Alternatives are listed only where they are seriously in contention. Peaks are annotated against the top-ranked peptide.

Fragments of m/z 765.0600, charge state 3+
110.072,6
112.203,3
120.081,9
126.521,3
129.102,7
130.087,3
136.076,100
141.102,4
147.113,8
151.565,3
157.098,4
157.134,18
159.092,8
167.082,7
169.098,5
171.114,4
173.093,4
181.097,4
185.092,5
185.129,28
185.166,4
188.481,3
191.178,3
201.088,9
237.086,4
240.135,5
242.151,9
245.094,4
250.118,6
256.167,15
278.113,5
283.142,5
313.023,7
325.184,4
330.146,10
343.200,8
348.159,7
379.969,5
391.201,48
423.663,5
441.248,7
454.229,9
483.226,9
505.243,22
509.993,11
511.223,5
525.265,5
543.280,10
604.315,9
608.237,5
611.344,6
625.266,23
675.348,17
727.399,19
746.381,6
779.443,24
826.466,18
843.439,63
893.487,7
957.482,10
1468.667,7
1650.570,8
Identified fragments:
y1-H2O 129.102
y1-NH3 130.087
Imm-Y 136.076
internal PA-CO 141.102
y1 147.113
internal PS-CO 157.098
a2 157.134
internal PS-H2O 167.082
internal PA 169.098
internal GI 171.114
internal AE-CO 173.093
internal PS 185.092
b2 185.129
internal AE 201.088
internal PAA 240.135
internal GIA 242.151
internal PM(+15.99) 245.094
internal YN-CO 250.118
b3 256.167
internal YN 278.113
internal NPA 283.142
internal TGIA 343.200
y3 391.201
y4-CH4SO 441.248
y4 505.243
b6-H2O 525.265
b6 543.280
y5 604.315
internal PSYYN 625.266
y6 675.348
b8 727.399
y7 746.381
y8-CH4SO 779.443
b9 826.466
y8 843.439
y9-CH4SO 893.487
y9 957.482
Proposed peptide: ALAETGIAVPSYYNPAAVNPM(+15.99)K
Estimated probability: 0.99
PTMs: oxidation on M21; Monoisotopic mass: 2292.1460 Da; Precursor error: +5.3 ppm; Backbone bonds with an ion: 13 of 21; From protein: Arginine/serine-rich coiled-coil protein 2 (RSRC2, Q7L4I2); Organism: Homo sapiens; Stretches of unproven order: A1-L2, E4-G6, I7-A8, P10-Y13, P20-M21

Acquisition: Taxon: Homo sapiens. Conditions of this sample: strain: HEK293T; material: cells; method: Q Exactive, data-dependent MS/MS. Proteins were cut into peptides with trypsin. Peptide fragmentation: HCD.